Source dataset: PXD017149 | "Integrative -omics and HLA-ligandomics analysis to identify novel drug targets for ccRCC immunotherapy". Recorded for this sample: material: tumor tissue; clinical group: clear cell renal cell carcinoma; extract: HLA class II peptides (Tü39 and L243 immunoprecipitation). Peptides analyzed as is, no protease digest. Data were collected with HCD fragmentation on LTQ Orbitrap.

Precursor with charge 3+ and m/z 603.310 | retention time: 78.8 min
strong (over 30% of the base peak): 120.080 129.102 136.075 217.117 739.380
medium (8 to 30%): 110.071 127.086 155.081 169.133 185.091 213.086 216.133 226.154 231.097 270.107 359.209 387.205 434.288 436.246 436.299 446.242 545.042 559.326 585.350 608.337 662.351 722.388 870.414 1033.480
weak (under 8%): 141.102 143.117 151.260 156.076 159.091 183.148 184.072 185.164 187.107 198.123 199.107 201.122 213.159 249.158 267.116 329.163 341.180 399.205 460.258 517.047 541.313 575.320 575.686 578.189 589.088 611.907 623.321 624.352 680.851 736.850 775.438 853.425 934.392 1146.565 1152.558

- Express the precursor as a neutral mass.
  Evaluating 3 × (m/z − 1.00728) gives 1806.908 Da.

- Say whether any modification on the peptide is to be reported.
  Nope.

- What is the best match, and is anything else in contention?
  1) DPKGPLMMYISKMVPT (very high, 99%)

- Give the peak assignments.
  217.117 y2; 136.075 imm. Y; 739.380 b7; 608.337 b6; 446.242 internal SKMV; 870.414 b8; 662.351 y6; 213.086 b2; 1033.480 b9; 185.091 a2; 359.209 internal KMV; 1146.565 b10; 399.205 internal GPLM; 199.107 y2-H2O; 775.438 y7; 460.258 internal ISKM; 575.320 y5; 341.180 b3; 624.352 internal PKGPLM